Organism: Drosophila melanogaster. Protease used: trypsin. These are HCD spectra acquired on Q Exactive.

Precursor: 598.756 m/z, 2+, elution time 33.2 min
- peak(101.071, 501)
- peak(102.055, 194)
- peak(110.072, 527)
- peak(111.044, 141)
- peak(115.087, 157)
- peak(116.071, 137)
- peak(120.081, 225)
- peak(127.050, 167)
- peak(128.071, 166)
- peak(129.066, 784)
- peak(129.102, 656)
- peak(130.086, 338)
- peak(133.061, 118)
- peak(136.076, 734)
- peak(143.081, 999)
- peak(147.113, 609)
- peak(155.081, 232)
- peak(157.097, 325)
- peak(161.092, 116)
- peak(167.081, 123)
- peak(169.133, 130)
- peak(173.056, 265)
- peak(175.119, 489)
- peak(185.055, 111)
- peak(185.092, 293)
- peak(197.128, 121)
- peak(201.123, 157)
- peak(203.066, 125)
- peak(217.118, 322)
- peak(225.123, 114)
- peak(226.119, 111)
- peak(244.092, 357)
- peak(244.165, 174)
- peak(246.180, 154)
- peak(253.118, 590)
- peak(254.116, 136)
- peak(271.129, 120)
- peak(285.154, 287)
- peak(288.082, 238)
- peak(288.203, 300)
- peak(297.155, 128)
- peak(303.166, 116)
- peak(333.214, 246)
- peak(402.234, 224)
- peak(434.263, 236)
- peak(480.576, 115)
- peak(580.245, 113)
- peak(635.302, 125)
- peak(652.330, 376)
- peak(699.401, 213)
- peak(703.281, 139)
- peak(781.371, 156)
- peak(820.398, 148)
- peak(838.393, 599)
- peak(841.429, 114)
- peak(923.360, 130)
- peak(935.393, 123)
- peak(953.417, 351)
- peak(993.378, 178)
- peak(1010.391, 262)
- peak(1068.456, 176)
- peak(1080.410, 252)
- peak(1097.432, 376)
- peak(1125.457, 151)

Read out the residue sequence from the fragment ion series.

The precursor at m/z 598.756, charge 2+, has a neutral mass of 1195.497 Da.

Reading the y ions from the C-terminus, with water plus a proton (19.018) as the start:
y1 147.113: +128.095 = K
y2 246.180: +99.067 = V
y3 333.214: +87.034 = S
y4 434.263: +101.049 = T
y(n) 652.330: +218.067 = a gap that could be A + M(+15.99), or M + S
y(n) 781.371: +129.041 = E
y(n) 838.393: +57.022 = G
y(n) 953.417: +115.024 = D
y(n) 1068.456: +115.039 = D
Gap from the last y ion to MH+: 128.05 = a gap that could be Q, or A + G

b ladder from the N-terminus, baseline proton = 1.007:
b(n) 129.066: +128.059 = a gap that could be Q, or A + G
b(n) 244.092: +115.026 = D

Putting the steps together: <gap 128.059>DDGE<gap 218.067>TSVK. This is not a full sequence.

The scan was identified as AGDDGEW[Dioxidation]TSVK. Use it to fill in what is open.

- AG: calculated 128.059, observed 128.059
- W[Dioxidation]: calculated 218.069, observed 218.067
Peptide mass: 1195.499 Da (calculated).

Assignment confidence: good, 90%
Labelled peaks: 101.071 [a2], 102.055 [imm E], 129.066 [b2], 129.102 [y1-H2O], 130.086 [y1-NH3], 147.113 [y1], 244.092 [b3], 246.180 [y2], 288.082 [internal GDD], 333.214 [y3], 434.263 [y4], 635.302 [y5-NH3], 652.330 [y5], 781.371 [y6], 838.393 [y7], 953.417 [y8], 1068.456 [y9], 1125.457 [y10]